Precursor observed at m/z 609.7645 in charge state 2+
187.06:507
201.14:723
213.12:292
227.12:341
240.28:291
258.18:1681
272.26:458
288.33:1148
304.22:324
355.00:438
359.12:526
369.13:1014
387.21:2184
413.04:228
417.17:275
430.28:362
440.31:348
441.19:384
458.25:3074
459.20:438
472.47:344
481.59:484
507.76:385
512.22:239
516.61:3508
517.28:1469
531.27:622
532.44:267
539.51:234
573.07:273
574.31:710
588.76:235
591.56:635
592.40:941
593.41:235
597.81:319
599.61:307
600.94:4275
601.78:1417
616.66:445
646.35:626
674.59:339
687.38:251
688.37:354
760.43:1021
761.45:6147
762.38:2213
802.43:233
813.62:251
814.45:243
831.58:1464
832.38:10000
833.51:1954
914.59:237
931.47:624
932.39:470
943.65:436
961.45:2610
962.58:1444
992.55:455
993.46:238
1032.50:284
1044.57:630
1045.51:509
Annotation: 288.33 = y2, 531.27 = y4, 646.35 = y5, 761.45 = y6, 832.38 = y7, 961.45 = y8, 1032.50 = y9, 516.61 = y9^2, 187.06 = b2, 258.18 = b3, 387.21 = b4, 458.25 = b5, 688.37 = b7, 802.43 = b8, 931.47 = b9, 1044.57 = b10, 240.28 = b3-H2O, 369.13 = b4-H2O, 440.31 = b5-H2O, 359.12 = a4, 430.28 = a5, 600.94 = precursor-H2O^2, 459.20 = b5 13C, 532.44 = y4 13C, 762.38 = y6 13C, 833.51 = y7 13C, 932.39 = b9 13C, 962.58 = y8 13C, 1045.51 = b10 13C
Match: DAAEAN[+0.9840]DNELR [confident, 98%]
Formula: C47H75N15O23; Precursor error: -1.3 ppm; Cleavages seen: 9 of 10; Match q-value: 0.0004; Residues the ladder does not order: D1-A2

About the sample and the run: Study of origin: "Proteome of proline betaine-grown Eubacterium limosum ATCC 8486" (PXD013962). Species: Eubacterium limosum. Conditions of this sample: strain: ATCC 8486; material: cells; medium: defined medium with 50 mM proline betaine; treatment: growth substrate proline betaine. Digestion was done with trypsin. For these measurements the instrument was Orbitrap Fusion. Fragment m/z values are accurate only to about 0.5.